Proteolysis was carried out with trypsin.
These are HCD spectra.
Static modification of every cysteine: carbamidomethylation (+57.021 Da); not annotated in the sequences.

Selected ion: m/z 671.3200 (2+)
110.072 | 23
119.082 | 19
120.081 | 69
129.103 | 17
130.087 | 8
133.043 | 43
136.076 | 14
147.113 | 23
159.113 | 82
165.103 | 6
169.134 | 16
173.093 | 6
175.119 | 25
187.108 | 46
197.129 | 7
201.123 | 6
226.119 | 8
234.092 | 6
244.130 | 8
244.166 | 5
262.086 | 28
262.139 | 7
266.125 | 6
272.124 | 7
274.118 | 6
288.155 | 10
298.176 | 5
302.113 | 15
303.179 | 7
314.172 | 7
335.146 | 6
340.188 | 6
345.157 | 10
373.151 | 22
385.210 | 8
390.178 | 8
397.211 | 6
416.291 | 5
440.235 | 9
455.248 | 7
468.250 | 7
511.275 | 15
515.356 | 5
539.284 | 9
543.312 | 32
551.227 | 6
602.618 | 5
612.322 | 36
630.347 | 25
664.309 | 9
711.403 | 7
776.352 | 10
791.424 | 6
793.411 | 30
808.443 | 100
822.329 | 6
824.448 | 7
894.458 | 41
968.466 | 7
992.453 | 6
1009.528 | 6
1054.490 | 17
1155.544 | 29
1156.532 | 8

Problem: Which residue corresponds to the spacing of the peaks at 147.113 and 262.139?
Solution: Observed difference: 115.026. Matching residue: asparagine (N) with deamidation. Residue mass: 115.027.

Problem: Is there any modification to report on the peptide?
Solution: Yes, it is modified: deamidation on N11.

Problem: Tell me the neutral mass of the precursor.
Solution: 1340.625 Da, calculated as (m/z − 1.00728) × 2.

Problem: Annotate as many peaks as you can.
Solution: 147.113 y1 +K; 262.139 y2 +N(deam); 543.312 y5 +PAL; 630.347 y6 +S; 793.411 y7 +Y; 397.211 y7^2+; 894.458 y8 +T; 1054.490 y9 +C; 1155.544 y10 +T; 187.108 b2 +SV; 288.155 b3 +T; 129.103 y1-H2O; 130.087 y1-NH3; 244.130 y2-H2O; 159.113 a2; 133.043 imm C(cam); 136.076 imm Y

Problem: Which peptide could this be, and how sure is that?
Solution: SVTCTYSPALN(deam)K
Confidence: 0.99

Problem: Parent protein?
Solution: Cellular tumor antigen p53 (TP53, P04637), residues 121 to 132.

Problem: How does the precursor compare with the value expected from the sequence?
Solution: Calc. m/z 671.3214, error -2.1 ppm.

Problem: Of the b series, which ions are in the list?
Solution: b2 and b3.